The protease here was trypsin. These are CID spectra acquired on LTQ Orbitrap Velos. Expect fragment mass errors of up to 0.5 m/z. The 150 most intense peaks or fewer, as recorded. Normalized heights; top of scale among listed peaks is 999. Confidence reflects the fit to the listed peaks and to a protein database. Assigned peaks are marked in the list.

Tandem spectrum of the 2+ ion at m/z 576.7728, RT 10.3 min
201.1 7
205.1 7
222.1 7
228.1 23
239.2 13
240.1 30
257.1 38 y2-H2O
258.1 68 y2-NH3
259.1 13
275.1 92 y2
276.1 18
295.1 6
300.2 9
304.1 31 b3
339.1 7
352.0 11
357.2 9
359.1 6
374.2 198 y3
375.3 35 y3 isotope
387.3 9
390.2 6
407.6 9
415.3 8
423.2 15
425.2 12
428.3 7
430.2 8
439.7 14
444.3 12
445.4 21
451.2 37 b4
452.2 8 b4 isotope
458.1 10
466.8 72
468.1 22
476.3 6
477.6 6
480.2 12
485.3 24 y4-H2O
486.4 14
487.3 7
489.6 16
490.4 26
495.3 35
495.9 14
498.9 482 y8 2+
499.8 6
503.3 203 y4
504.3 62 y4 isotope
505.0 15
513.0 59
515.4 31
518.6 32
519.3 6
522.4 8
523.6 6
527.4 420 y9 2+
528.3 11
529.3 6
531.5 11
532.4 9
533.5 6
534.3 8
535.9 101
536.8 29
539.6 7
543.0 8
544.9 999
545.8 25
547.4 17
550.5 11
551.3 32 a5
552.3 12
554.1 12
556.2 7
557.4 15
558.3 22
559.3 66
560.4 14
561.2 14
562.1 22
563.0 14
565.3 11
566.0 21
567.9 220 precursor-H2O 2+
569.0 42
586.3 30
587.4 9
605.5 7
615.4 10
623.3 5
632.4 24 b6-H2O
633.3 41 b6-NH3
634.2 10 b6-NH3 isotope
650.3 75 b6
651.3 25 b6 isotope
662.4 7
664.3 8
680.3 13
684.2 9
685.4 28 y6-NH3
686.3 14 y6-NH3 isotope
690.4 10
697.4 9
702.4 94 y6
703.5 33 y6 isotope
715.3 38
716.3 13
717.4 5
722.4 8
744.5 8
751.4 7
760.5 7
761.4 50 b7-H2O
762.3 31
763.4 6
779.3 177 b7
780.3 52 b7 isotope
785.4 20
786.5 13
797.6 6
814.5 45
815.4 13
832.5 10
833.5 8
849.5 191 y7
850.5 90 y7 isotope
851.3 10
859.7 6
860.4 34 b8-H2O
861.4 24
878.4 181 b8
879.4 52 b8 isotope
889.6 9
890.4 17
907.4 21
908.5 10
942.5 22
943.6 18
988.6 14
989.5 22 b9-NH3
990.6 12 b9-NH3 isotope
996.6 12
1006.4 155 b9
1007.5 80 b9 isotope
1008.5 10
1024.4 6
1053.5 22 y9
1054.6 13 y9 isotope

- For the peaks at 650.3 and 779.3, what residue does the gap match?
  Taking the difference yields 129.0, in agreement with glutamate (E), residue mass 129.0.

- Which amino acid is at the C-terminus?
  K = lysine.

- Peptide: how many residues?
  Number of residues: 10.

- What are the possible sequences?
  - VGM[+15.9949]M[+15.9949]QAEVQK (0.99)